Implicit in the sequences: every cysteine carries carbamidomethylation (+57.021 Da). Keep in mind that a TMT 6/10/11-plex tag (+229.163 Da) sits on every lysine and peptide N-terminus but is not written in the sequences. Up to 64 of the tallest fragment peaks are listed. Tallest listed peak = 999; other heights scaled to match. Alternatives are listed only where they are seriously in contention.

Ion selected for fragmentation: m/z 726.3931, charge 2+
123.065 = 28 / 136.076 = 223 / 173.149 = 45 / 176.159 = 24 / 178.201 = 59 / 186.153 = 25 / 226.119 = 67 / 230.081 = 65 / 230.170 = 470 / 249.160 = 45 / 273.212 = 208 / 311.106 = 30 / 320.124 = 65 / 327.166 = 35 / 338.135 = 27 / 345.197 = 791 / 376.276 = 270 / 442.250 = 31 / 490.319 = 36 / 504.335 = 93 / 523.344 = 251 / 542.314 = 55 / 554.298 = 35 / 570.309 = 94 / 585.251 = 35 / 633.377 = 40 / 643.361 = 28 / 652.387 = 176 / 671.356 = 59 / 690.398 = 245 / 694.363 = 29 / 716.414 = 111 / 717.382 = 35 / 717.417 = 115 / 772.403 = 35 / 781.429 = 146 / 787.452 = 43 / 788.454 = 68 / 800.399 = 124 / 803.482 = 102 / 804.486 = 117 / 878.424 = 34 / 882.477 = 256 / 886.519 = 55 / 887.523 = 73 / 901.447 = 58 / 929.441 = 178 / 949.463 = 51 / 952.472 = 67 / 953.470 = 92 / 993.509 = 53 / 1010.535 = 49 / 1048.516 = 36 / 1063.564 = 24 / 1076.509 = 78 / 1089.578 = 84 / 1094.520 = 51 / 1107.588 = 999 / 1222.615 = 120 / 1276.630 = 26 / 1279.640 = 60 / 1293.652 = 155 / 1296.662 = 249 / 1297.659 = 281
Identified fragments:
376.276,y1 +K
523.344,y2 +F
652.387,y3 +E
781.429,y4 +E
882.477,y5 +T
1010.535,y6 +Q
1107.588,y7 +P
554.298,y7^2+
345.197,b1 +D
442.250,b2 +P
570.309,b3 +Q
671.356,b4 +T
800.399,b5 +E
929.441,b6 +E
1076.509,b7 +F
993.509,y6-NH3
1089.578,y7-H2O
542.314,a3
643.361,a4
772.403,a5
901.447,a6
1048.516,a7
717.382,parent-H2O^2+
226.119,internal PQ
327.166,internal PQT
585.251,internal PQTEE
230.170,whole tag
Best hit: DPQTEEFK, very strong
PTMs: only the fixed ones; Chemical formula: C59[13C]8H104N12[15N]2O21; Precursor error: +0.5 ppm; Explained intensity: 59%; Bonds covered: 7 of 7; Measured neutral mass: 1450.772 Da; Order not shown by the fragments: none

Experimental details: Material from Mus musculus was analysed. Experimental condition: run type: fraction series; material: liver; genotype: Hlcs floxed; time: 24 h fasted; tmt mix: eGFP-injected control and iCre-injected Hlcs liver knockout; fraction: 23. The enzyme used for digestion was trypsin. Acquisition: HCD on Orbitrap Fusion Lumos.